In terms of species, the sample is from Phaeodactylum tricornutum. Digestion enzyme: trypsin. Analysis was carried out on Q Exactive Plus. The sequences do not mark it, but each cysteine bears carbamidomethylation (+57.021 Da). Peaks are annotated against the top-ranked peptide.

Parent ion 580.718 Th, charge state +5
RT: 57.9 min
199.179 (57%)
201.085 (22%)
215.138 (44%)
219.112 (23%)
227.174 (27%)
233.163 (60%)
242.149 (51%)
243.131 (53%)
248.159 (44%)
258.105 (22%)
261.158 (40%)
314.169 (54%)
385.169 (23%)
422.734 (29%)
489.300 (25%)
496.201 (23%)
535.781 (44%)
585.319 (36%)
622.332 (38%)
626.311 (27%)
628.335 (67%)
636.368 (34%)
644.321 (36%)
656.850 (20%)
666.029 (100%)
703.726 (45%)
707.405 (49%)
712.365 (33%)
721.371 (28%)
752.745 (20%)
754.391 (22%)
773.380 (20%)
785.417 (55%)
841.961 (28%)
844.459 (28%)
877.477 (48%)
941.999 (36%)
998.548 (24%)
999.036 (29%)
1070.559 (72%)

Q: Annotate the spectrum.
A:
248.159 → y2
489.300 → y4
636.368 → y5
707.405 → y6
844.459 → y7
422.734 → y7(2+)
1070.559 → y9
535.781 → y9(2+)
656.850 → y11(2+)
721.371 → y12(2+)
785.417 → y13(2+)
841.961 → y14(2+)
877.477 → y15(2+)
585.319 → y15(3+)
941.999 → y16(2+)
628.335 → y16(3+)
998.548 → y17(2+)
666.029 → y17(3+)
703.726 → y18(3+)
752.745 → y19(3+)
242.149 → b2
644.321 → b6
712.365 → y12-H2O(2+)
626.311 → b6-H2O
773.380 → b7-H2O
199.179 → internal-LL-CO
201.085 → internal-EA
215.138 → internal-LE-CO
219.112 → internal-AF
227.174 → internal-LL
233.163 → internal-FL-CO
243.131 → internal-LE
258.105 → internal-QE
261.158 → internal-FL
314.169 → internal-LEA

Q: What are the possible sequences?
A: {"LQETTAFLLEALKENKPEHAFLQTK": 0.99}